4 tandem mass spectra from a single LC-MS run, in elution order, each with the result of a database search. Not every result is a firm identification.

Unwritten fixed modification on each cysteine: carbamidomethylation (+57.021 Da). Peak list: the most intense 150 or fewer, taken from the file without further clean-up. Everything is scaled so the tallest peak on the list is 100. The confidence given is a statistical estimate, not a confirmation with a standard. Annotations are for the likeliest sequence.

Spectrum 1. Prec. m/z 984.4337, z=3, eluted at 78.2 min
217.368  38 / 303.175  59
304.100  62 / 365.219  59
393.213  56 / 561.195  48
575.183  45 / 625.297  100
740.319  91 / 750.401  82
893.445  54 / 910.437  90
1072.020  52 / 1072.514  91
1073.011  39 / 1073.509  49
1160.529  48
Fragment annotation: 625.30: y5; 740.32: y6; 1160.53: y9; 910.44: b9; 393.21: b4-NH3
Assignment: QPAIMPGQSYGLEDGSCSYK[+42.0106]DFSESR (confidence 60%)

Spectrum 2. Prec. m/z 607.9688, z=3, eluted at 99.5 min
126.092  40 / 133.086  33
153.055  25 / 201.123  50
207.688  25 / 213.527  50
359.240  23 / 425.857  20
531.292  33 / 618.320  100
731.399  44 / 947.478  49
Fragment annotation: 359.24: y3; 531.29: y5; 618.32: y6; 731.40: y7; 947.48: y9; 201.12: a2; 126.09: K(ac)-NH3 immonium
Assignment: DLM[+15.9949]TDLK[+42.0106]SEISGDLAR (confidence 85%)
Mods: oxidation on M3 and acetylation on K7
Intensity explained: 69%
Backbone bonds with an ion: 5 of 15

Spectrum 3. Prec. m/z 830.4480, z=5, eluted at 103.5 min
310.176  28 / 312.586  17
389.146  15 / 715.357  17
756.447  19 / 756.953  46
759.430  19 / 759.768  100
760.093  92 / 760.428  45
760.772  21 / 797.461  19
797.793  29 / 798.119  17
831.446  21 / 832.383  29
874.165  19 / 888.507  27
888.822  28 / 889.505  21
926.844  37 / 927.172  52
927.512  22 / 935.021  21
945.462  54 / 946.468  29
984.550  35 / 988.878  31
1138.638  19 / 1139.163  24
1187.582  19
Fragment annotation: 310.18: y2; 756.45: y12++; 1138.64: y19++; 759.43: y19+++; 832.38: b9; 945.46: b10; 1187.58: b12; 389.15: int. LDC; 946.47: b10 isotope
Assignment: KDGNASGTTLLEALDCILPPTRPTDK[+42.0106]PLRLPLQDVYK (confidence 60%)

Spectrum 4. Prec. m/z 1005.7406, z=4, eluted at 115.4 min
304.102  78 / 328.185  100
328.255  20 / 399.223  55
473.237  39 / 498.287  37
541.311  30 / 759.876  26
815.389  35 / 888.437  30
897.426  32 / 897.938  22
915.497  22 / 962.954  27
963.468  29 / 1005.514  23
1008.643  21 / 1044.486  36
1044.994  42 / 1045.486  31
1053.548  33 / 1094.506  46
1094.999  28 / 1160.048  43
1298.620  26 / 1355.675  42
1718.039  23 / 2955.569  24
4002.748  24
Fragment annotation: 541.31: y5; 915.50: y8; 1355.68: y12; 759.88: y13++; 897.43: y15++; 962.95: y16++; 1044.49: y17++; 328.19: b3; 498.29: b5; 815.39: y14-NH3++; 888.44: y15-H2O++; 399.22: int. DIVA; 473.24: int. DPFI; 1044.99: y17++ isotope
Assignment: VDIVAINDPFIDLNYMVYMFQYDSTHGK[+42.0106]FHGTVK (confidence 90%)
Mods: acetylation on K28
Intensity explained: 54%
Backbone bonds with an ion: 9 of 33

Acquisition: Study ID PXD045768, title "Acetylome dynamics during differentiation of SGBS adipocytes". Species: Homo sapiens. Recorded for this sample: strain: SGBS; material: differentiating adipocytes (cells); treatment: adipogenic differentiation; extract: acetyl-lysine immunoaffinity enriched peptides. Protease used: trypsin. Instrument used: Q Exactive HF.